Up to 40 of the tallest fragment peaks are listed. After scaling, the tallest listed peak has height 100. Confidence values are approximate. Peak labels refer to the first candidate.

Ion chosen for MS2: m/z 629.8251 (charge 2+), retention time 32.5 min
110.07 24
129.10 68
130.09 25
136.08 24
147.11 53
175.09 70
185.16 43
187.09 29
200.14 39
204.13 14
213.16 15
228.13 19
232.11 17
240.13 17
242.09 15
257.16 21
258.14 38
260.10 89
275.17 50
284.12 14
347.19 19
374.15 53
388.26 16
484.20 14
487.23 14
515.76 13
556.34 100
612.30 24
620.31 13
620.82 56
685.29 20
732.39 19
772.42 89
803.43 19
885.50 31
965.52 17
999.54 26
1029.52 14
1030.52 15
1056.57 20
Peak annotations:
129.10 y1-H2O
130.09 y1-NH3
147.11 y1
175.09 a1
200.14 internal-NL-CO
228.13 internal-NL
232.11 a2
242.09 b2-H2O
257.16 y2-H2O
258.14 y2-NH3
260.10 b2
275.17 y2
374.15 b3
388.26 y3
487.23 b4
556.34 y5
620.82 prec-H2O++
685.29 b6-H2O
772.42 y7
885.50 y8
999.54 y9
1056.57 y10
Candidate: W[Oxidation]GNLSEPAIQK, probability 90%
Modifications: oxidation on W1 | Monoisotopic mass: 1257.6354 Da | Precursor error: +0.2 ppm | Cleavages seen: 8 of 10 | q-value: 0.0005 | Precursor neutral mass: 1257.636 Da | Order not fixed by the main ion series: S5-E6, P7-A8

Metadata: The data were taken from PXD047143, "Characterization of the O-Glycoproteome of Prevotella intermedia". Sample: Prevotella intermedia ATCC 25611 = DSM 20706. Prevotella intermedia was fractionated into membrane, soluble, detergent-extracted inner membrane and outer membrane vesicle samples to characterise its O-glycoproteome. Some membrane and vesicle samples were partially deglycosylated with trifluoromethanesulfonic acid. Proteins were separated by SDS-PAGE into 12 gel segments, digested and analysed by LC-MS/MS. The enzyme used for digestion was trypsin. Mass spectrometer: Orbitrap Fusion Lumos.